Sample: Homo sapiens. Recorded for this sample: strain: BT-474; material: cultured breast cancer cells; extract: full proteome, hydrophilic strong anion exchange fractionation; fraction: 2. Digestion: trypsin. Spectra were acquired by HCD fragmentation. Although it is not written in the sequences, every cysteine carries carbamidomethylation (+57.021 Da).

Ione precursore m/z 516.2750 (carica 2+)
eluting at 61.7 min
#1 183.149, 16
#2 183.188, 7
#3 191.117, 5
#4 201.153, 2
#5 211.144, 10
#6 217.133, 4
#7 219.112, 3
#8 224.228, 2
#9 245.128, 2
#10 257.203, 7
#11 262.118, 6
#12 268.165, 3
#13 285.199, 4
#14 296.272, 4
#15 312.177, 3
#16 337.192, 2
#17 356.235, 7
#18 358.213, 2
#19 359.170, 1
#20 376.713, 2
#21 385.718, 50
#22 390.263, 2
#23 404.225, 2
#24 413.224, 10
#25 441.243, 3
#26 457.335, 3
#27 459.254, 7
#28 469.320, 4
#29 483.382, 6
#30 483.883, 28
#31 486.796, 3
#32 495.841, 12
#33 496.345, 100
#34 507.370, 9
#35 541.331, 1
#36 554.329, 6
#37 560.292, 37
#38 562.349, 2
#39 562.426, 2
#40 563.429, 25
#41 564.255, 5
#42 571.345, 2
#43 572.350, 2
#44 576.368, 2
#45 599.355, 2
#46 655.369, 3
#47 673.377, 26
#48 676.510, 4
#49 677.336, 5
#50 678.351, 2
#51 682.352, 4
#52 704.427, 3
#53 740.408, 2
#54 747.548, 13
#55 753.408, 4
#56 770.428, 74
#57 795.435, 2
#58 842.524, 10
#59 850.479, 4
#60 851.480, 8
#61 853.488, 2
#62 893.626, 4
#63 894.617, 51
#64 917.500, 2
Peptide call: (carb)-AFPLFTHR
Estimated confidence: 99%
Mods: carbamylation on the N-terminus
Theoretical neutral mass: 1030.5348 Da
Mass error: +0.6 ppm
Intensity explained: 36%
Backbone bonds with an ion: 6 of 7
From protein: Probable aminopeptidase NPEPL1 (NPEPL1, Q8NDH3)
Protein positions: 130-137
Organism: Homo sapiens
What each peak is:
* 312.177 = y2
* 413.224 = y3
* 560.292 = y4
* 673.377 = y5
* 337.192 = y5^2
* 770.428 = y6
* 385.718 = y6^2
* 917.500 = y7
* 459.254 = y7^2
* 262.118 = b2
* 359.170 = b3
* 655.369 = y5-H2O
* 753.408 = y6-NH3
* 376.713 = y6-H2O^2
* 358.213 = int. FPL